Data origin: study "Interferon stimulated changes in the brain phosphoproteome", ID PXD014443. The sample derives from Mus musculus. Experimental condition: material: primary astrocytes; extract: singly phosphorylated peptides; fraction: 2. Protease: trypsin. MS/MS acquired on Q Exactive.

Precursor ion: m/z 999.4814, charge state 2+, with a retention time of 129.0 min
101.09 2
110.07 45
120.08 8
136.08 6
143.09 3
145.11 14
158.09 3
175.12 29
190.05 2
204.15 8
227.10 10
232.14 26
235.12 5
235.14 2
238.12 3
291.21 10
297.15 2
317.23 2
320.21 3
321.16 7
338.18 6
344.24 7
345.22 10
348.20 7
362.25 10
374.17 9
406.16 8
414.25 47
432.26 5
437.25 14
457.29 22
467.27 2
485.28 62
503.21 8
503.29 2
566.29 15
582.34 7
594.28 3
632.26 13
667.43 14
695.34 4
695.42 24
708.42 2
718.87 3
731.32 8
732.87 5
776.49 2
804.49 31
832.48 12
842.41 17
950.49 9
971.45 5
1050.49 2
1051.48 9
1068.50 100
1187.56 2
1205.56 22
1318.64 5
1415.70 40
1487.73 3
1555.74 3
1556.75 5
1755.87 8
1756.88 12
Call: (itraq4)-SLS(ph)APLHPEFEEVYR (confidence 0.99)
Modifications: an iTRAQ 4-plex tag on the N-terminus and phosphorylation on S3; Monoisotopic mass: 1996.9417 Da; Mass error: +3.3 ppm; Explained intensity: 80%; Backbone bonds with an ion: 13 of 14; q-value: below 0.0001; Protein: Coiled-coil domain-containing protein 92 (Ccdc92, Q8VDN4); Residues: 192-206
Explained peaks:
m/z 175.12: y1 +R
m/z 338.18: y2 +Y
m/z 437.25: y3 +V
m/z 566.29: y4 +E
m/z 695.34: y5 +E
m/z 842.41: y6 +F
m/z 971.45: y7 +E
m/z 1068.50: y8 +P
m/z 1205.56: y9 +H
m/z 1318.64: y10 +L
m/z 1415.70: y11 +P
m/z 232.14: b1 +(itraq4)-S
m/z 345.22: b2 +L
m/z 158.09: y1-NH3
m/z 321.16: y2-NH3
m/z 1050.49: y8-H2O
m/z 1051.48: y8-NH3
m/z 1187.56: y9-H2O
m/z 594.28: y9-H2O^2+
m/z 1555.74: y13-H3PO4
m/z 414.25: b3-H3PO4
m/z 485.28: b4-H3PO4
m/z 582.34: b5-H3PO4
m/z 695.42: b6-H3PO4
m/z 832.48: b7-H3PO4
m/z 204.15: a1
m/z 317.23: a2
m/z 950.49: p-H3PO4^2+
m/z 227.10: int. PE
m/z 235.12: int. HP
m/z 348.20: int. PLH
m/z 374.17: int. PEF
m/z 406.16: int. EFE
m/z 503.21: int. PEFE
m/z 632.26: int. PEFEE
m/z 731.32: int. PEFEEV
m/z 110.07: imm H
m/z 120.08: imm F
m/z 136.08: imm Y
m/z 145.11: tag ion
m/z 1556.75: y13-H3PO4 13C